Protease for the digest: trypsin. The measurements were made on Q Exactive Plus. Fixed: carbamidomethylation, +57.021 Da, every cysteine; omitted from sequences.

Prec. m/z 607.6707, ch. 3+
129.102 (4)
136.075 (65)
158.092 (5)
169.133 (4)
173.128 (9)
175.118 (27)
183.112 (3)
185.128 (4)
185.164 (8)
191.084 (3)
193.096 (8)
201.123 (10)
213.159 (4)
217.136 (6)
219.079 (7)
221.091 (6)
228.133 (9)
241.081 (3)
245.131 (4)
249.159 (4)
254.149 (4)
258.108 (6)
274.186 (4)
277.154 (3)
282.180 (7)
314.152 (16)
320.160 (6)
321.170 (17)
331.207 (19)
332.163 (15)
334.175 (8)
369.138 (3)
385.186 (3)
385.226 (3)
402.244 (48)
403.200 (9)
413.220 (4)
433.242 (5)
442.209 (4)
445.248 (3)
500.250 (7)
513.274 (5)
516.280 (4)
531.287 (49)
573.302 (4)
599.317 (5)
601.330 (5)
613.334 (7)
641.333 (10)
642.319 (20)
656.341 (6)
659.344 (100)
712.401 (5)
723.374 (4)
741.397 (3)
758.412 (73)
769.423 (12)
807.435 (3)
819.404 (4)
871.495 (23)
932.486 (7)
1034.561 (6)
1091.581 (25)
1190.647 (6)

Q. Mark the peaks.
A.
m/z 136.075: immonium Y
m/z 158.092: y1-NH3
m/z 173.128: a2
m/z 175.118: y1
m/z 183.112: b2-H2O
m/z 185.128: int. LA
m/z 185.164: int. LV-CO
m/z 193.096: int. GY-CO
m/z 201.123: b2
m/z 213.159: int. LV
m/z 221.091: int. GY
m/z 228.133: int. VQ
m/z 249.159: int. YL-CO
m/z 258.108: int. QE
m/z 274.186: y2
m/z 277.154: int. YL
m/z 320.160: a3
m/z 321.170: y6-H2O++
m/z 331.207: y3
m/z 332.163: int. M[Oxidation]LA
m/z 334.175: int. GYL
m/z 402.244: y4
m/z 433.242: int. VGYL
m/z 513.274: y5-H2O
m/z 531.287: y5
m/z 613.334: b6-H2O
m/z 641.333: y6-H2O
m/z 642.319: y6-NH3
m/z 659.344: y6
m/z 712.401: b7-H2O
m/z 758.412: y7
m/z 769.423: b8-H2O
m/z 871.495: y8
m/z 932.486: b9-H2O
m/z 1034.561: y9
m/z 1091.581: y10
m/z 1190.647: y11

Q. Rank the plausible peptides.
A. ISM[Oxidation]LAVVGYLVQEAGVR [99%]

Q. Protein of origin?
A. Fucoxanthin-chlorophyll a-c binding protein C, chloroplastic (FCPC, Q08586), residues 73 to 89; number of other genes with the same peptide: 4.

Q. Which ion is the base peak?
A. For m/z 659.344, the assignment is y6: the last 6 residues (QEAGVR), charge 1+.